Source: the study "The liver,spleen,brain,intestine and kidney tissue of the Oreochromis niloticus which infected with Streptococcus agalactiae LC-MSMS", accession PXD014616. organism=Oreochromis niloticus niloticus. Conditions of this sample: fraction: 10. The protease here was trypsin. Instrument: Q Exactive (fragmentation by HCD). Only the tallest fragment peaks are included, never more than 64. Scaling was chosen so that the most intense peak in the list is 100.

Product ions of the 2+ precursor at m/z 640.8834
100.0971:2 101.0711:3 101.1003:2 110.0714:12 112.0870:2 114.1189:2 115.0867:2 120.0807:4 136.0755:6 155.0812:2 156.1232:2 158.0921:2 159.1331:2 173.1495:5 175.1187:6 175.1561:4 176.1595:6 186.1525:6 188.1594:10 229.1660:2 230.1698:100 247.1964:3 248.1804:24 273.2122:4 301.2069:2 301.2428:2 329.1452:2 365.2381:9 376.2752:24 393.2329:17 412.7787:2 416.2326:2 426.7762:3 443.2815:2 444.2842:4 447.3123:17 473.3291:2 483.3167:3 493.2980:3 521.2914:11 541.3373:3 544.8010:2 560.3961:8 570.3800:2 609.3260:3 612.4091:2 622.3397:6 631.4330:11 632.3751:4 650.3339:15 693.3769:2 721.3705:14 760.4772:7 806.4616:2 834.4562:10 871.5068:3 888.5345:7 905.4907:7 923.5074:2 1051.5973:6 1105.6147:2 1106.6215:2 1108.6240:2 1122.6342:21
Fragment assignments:
376.2752  y1
447.3123  y2
560.3961  y3
631.4330  y4
760.4772  y5
888.5345  y6
393.2329  b1
521.2914  b2
650.3339  b3
721.3705  b4
834.4562  b5
905.4907  b6
871.5068  y6-NH3
365.2381  a1
493.2980  a2
622.3397  a3
693.3769  a4
806.4616  a5
632.3751  p-NH3++
329.1452  internal-QEA
101.0711  imm Q
136.0755  imm Y
230.1698  cleaved tag
Match: (+229.16)-YQEALAK(+229.16)
Posterior probability: 99%
PTMs: a TMT 6/10/11-plex tag on the N-terminus and a TMT 6/10/11-plex tag on K7
Formula: C53[13C]8H99N11[15N]2O16
Precursor mass error: -1.5 ppm
Matched intensity: 63%
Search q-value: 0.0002
Precursor neutral mass: 1279.752 Da
Order taken from the database: none